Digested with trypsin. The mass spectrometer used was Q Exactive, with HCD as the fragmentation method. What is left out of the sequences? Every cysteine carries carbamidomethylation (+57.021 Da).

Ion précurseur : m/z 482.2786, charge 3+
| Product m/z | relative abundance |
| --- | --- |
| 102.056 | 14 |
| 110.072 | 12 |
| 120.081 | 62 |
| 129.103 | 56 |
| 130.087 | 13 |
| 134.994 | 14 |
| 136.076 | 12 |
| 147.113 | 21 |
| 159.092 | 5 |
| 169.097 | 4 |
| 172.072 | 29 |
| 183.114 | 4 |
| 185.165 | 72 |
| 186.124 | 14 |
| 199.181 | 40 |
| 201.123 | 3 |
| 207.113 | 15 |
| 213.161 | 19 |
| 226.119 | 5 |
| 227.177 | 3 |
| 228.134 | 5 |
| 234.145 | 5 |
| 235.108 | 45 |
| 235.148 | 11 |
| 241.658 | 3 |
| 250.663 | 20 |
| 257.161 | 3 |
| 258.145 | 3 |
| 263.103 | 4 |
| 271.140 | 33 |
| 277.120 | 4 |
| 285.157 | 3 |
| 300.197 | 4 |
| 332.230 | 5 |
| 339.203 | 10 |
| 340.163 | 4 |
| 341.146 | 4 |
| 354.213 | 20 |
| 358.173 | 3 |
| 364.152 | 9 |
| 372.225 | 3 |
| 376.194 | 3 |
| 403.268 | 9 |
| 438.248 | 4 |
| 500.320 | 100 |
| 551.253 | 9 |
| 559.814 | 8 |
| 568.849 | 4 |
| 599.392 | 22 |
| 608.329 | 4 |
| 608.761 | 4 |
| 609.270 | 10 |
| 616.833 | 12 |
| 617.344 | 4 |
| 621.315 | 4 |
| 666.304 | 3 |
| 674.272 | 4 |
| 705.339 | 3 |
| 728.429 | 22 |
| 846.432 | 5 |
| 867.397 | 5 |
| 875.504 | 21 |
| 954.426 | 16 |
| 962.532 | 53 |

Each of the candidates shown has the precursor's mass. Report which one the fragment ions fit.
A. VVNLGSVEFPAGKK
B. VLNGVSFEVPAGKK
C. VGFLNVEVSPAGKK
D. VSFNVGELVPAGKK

Candidate B: VLNGVSFEVPAGKK. Matched b and y ions stand at 8 for A, 15 for B, 5 for C and 8 for D.

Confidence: 0.99
Annotation:
imm. E: 102.056
imm. F: 120.081
y1-H2O: 129.103
y1-NH3: 130.087
y1: 147.113
int(PA): 169.097
int(NG): 172.072
a2: 185.165
int(GK): 186.124
int(SF-CO): 207.113
b2: 213.161
int(PAG): 226.119
int(LN): 228.134
int(SF): 235.108
y5^2: 250.663
int(AGK): 257.161
int(NGV): 271.140
int(FE): 277.120
int(LNG): 285.157
y6^2: 300.197
y3: 332.230
int(PAGK): 354.213
int(NGVS): 358.173
int(SFE): 364.152
y4: 403.268
y8^2: 438.248
y5: 500.320
y11^2: 559.814
y6: 599.392
y12-NH3^2: 608.329
y12^2: 616.833
y7: 728.429
b8: 846.432
y8: 875.504
y9: 962.532